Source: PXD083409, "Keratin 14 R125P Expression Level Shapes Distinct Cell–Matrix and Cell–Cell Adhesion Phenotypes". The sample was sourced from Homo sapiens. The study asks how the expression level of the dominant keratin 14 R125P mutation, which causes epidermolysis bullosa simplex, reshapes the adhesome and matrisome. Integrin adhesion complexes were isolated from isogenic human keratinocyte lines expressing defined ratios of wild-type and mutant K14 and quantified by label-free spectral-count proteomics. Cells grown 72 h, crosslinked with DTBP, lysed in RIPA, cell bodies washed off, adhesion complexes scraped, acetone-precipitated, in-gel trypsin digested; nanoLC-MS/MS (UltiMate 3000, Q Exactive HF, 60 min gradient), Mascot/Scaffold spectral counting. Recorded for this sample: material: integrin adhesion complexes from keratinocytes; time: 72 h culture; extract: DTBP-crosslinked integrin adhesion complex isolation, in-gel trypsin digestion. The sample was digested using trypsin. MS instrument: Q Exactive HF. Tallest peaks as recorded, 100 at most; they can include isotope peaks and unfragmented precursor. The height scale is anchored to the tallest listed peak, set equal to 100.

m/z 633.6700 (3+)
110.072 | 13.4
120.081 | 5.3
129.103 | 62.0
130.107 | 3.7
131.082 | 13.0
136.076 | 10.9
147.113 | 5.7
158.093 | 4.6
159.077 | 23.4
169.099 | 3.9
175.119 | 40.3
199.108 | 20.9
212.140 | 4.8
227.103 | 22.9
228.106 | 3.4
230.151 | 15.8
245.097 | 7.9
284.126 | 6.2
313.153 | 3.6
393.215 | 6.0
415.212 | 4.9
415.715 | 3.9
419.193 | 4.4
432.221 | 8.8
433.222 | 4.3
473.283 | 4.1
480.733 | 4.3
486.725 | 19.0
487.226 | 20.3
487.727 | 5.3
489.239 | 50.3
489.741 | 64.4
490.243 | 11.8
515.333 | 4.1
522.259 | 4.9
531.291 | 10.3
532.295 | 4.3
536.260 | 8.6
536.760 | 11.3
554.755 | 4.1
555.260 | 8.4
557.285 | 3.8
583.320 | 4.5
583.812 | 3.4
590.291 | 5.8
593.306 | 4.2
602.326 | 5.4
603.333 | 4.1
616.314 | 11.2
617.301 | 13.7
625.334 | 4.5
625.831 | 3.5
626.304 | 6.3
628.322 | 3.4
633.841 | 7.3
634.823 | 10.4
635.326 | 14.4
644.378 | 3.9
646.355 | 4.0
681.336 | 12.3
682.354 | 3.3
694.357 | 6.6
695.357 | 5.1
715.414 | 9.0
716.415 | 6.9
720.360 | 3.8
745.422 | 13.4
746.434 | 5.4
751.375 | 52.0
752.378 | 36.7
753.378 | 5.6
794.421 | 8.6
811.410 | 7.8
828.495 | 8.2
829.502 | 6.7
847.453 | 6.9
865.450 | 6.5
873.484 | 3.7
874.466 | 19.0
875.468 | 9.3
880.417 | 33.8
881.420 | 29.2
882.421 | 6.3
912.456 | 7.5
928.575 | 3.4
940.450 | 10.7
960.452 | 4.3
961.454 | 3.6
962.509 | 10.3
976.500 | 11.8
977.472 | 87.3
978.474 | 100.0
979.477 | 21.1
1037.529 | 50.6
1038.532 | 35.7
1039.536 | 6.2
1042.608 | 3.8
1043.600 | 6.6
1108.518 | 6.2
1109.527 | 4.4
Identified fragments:
| m/z | ion |
|---|---|
| 175.119 | y1 +R |
| 473.283 | y5 |
| 602.326 | y6 +E |
| 715.414 | y7 +L |
| 828.495 | y8 +I |
| 720.360 | b7 |
| 486.725 | b9 2+ +HD |
| 536.260 | b10 2+ +V |
| 158.093 | y1-NH3 |
| 110.072 | imm H |
| 487.226 | b9 2+ isotope |
| 487.727 | b9 2+ 2nd isotope |
| 536.760 | b10 2+ isotope |
| 603.333 | y6 isotope |
| 716.415 | y7 isotope |
| 829.502 | y8 isotope |
Candidates, best first:
#1 GGRH[+57.0215]PSAHDVILEGAGLR (30%)
#2 something else (70%)
Measured neutral mass: 1897.988 Da